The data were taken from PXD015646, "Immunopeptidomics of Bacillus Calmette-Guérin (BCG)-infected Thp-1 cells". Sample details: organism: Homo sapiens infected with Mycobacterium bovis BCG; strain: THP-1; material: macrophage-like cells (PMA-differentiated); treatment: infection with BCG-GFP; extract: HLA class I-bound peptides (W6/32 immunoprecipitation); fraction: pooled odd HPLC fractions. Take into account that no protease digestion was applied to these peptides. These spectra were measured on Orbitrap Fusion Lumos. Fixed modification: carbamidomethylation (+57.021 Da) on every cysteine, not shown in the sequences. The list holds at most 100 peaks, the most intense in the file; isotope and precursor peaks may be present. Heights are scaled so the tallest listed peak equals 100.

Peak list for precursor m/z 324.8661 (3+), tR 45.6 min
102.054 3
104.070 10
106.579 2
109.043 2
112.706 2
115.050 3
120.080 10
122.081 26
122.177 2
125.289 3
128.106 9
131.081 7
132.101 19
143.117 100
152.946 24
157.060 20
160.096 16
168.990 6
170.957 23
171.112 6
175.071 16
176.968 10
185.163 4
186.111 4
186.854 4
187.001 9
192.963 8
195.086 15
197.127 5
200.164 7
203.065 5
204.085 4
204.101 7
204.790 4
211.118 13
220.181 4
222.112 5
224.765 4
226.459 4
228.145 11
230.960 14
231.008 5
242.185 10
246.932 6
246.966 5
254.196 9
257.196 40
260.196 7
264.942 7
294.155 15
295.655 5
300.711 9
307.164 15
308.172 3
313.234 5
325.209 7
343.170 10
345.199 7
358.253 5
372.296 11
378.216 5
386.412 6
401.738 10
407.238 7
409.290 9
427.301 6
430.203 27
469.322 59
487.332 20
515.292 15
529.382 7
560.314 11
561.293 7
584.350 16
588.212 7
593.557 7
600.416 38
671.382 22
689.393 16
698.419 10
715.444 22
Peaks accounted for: 132.101 y1, 260.196 y2, 529.382 y4, 600.416 y5, 300.711 y5^2, 715.444 y6, 401.738 y7^2, 171.112 b2, 242.185 y2-H2O, 698.419 y6-NH3, 143.117 a2, 343.170 DAR internal, 430.203 SDAR internal, 469.322 ARLK internal
Interpretation: GLSDARLKL (confidence 99%)
Mods: none
Elemental formula: C42H77N13O13
Calculated monoisotopic mass: 971.5764 Da
Matched intensity: 35%
Bonds covered: 6 of 8
Order not fixed by the main ion series: G1-L2, R6-L7